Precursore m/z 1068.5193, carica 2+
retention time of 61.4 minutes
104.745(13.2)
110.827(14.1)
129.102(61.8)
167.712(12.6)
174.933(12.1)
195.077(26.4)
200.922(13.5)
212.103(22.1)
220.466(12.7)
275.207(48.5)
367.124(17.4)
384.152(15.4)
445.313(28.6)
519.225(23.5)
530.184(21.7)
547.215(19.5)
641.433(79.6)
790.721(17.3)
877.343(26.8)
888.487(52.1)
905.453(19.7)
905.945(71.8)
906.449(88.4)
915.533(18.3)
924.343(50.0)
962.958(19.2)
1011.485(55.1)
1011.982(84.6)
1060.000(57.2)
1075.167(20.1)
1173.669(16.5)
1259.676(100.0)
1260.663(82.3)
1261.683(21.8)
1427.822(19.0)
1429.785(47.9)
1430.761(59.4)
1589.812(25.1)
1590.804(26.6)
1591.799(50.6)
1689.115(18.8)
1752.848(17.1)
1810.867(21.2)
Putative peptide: NPN[+0.9840]GYC[+57.0215]GLGGTGVSC[+57.0215]PVGIKK
Confidence in the match: high
Chemical formula: C90H146N26O30S2
Monoisotopic mass: 2135.0140 Da
Matched intensity: 59%
Protein: Mitochondrial peptide methionine sulfoxide reductase (MSRA, Q9UJ68)
Residues: 215-235
Taxon: Homo sapiens
Order taken from the database: G7-L8, G9-V13, S14-C15, P16-V17, G18-I19
Fragment matches: 275.207 y(2), 445.313 y(4), 641.433 y(6), 888.487 y(8), 1259.676 y(13), 1429.785 y(15), 1589.812 y(16), 905.453 y(18)^2, 962.958 y(19)^2, 1011.485 y(20)^2, 212.103 b(2), 384.152 b(4), 547.215 b(5), 877.343 b(8), 129.102 y(1)-H2O, 195.077 b(2)-NH3, 367.124 b(4)-NH3, 530.184 b(5)-NH3, 1060.000 p-NH3^2, 1011.982 y(20)^2 13C, 1590.804 y(16) 13C, 1591.799 y(16) 13C2

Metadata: Biological source: Homo sapiens. Sample details: method: Q Exactive, LC-MS/MS. Enzymatic digestion was performed using trypsin. Fragmented using HCD.